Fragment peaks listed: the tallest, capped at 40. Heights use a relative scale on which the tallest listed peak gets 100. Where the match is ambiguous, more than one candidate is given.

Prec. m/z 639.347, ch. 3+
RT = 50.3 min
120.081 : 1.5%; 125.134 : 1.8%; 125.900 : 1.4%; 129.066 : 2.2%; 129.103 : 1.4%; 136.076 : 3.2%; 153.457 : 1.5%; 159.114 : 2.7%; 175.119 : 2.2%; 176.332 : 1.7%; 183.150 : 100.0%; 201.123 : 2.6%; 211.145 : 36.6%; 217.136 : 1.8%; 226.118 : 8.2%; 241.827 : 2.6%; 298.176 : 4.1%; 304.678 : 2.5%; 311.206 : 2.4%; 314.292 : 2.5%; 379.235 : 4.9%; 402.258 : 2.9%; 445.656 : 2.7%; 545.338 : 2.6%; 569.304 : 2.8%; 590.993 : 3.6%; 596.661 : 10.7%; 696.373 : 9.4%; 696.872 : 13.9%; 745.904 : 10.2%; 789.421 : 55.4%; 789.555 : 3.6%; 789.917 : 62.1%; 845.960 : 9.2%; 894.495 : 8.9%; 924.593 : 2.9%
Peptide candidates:
  GAPISVYQVIVEEERAR	very likely, 90%
PTMs: none; Formula: C84H138N24O27; Monoisotopic mass: 1915.0163 Da; Backbone bonds with an ion: 7 of 16; Protein's organism: Homo sapiens; Observed mass: 1915.019 Da
Labelled peaks: 175.119 = y1, 402.258 = y3, 696.373 = y11^2, 745.904 = y12^2, 789.421 = y13^2, 845.960 = y14^2, 894.495 = y15^2, 596.661 = y15^3, 129.066 = b2, 226.118 = b3, 298.176 = PIS internal, 136.076 = Imm-Y, 696.872 = y11^2 M+1, 789.917 = y13^2 M+1

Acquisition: Source species: Homo sapiens. Protease used: trypsin. Ion dissociation was performed by HCD.